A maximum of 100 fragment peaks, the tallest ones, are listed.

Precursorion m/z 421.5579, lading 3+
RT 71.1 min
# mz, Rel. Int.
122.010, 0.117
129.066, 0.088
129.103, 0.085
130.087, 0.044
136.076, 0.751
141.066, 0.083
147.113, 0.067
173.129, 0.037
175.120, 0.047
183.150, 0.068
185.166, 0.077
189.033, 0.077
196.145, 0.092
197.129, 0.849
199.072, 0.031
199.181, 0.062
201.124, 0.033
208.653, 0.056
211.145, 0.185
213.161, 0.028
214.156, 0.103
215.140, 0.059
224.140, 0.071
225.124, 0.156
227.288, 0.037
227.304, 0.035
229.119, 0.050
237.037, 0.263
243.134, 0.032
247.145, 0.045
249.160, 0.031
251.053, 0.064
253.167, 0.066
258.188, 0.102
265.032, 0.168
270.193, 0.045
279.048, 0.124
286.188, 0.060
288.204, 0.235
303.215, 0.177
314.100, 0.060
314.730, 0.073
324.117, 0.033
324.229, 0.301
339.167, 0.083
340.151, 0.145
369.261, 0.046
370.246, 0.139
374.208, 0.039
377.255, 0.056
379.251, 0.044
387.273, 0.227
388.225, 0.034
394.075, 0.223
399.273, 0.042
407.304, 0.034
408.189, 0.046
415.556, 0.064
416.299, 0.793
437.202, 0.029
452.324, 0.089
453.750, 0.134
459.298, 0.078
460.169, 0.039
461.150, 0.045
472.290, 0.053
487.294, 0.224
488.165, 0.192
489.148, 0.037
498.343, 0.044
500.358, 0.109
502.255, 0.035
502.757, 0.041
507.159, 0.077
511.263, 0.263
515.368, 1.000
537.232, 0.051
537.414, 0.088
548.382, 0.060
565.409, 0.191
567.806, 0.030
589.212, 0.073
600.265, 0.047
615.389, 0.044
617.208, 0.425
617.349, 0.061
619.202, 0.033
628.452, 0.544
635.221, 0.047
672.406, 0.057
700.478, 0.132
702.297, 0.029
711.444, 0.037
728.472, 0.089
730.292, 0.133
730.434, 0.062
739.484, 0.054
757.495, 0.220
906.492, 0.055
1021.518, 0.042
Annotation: y1 at 147.113, y2 at 303.215, y3 at 416.299, y3^2 at 208.653, y4 at 515.368, y4^2 at 258.188, y5 at 628.452, y5^2 at 314.730, y6 at 757.495, y6^2 at 379.251, y7 at 906.492, y7^2 at 453.750, y8 at 1021.518, y8^2 at 511.263, y9^2 at 567.806, b5 at 635.221, y1-H2O at 129.103, y1-NH3 at 130.087, y2-NH3 at 286.188, y3-NH3 at 399.273, y4-NH3 at 498.343, y6-H2O at 739.484, y6-H2O^2 at 370.246, y8-H2O^2 at 502.255, b2-H2O at 224.140, b2-NH3 at 225.124, b3-H2O at 339.167, b3-NH3 at 340.151, b4-H2O at 488.165, b4-NH3 at 489.148, b5-H2O at 617.208, b6-H2O at 730.292, a2 at 214.156, parent-H2O^3 at 415.556, int. LV-CO at 185.166, int. LD-CO at 201.124, int. LV at 213.161, int. EL-CO at 215.140, int. LD at 229.119, int. DC[Methylthio]-CO at 237.037, int. EL at 243.134, int. C[Methylthio]E-CO at 251.053, int. DC[Methylthio] at 265.032, int. IR at 270.193, int. C[Methylthio]E at 279.048, int. VIR at 369.261, int. DC[Methylthio]E at 394.075, int. LDC[Methylthio]E at 507.159, y8-H2O^2+i at 502.757
Best candidate: QLDC[Methylthio]ELVIRK [low] or QLDC[Methylthio]EIVIRK [low]

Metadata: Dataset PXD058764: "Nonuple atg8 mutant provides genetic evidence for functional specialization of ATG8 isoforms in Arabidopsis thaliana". Species sampled: Arabidopsis thaliana. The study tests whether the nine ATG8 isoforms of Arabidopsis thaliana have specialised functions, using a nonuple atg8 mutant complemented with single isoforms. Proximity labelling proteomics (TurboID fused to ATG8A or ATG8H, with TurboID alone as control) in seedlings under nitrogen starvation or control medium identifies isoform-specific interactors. Enzymatic digestion was performed using trypsin. MS/MS on Orbitrap Exploris 480, fragmentation by HCD.